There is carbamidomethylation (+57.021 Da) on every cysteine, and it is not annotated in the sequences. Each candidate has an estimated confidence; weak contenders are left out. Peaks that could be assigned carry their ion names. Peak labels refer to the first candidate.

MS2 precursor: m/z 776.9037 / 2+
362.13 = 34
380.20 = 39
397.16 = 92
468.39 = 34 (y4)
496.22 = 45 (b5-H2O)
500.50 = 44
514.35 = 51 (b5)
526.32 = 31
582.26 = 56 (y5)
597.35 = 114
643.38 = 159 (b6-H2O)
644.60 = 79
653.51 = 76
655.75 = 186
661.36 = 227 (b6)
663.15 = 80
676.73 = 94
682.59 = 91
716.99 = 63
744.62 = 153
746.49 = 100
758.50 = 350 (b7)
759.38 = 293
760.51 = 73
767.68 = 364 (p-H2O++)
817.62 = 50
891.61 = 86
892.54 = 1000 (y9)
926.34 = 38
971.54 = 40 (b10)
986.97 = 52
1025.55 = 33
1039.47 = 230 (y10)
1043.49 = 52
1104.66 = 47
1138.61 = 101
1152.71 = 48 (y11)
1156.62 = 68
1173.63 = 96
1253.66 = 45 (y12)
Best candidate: VAETLM(+15.99)PGGVNSPVR(+10.01) (prob. 99%)
Monoisotopic mass: 1551.7954 Da; Matched intensity: 54%; Bonds covered: 7 of 14; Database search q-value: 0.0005; Observed mass: 1551.793 Da; Residues whose order the peaks leave open: V1-E3, G8-V10, S12-R15

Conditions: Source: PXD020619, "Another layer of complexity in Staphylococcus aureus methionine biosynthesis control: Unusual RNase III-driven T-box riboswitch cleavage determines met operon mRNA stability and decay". The sample was obtained from Staphylococcus aureus subsp. aureus str. Newman. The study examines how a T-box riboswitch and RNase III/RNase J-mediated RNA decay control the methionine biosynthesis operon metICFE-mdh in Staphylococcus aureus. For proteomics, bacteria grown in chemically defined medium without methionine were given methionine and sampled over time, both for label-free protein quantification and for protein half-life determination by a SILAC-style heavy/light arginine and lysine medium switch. The sample: strain: Newman; material: cells; medium: chemically defined medium without methionine; treatment: methionine addition after methionine deprivation; dose: 10 mM methionine. The protease here was trypsin. MS2 resolution: low (0.5 m/z tolerance).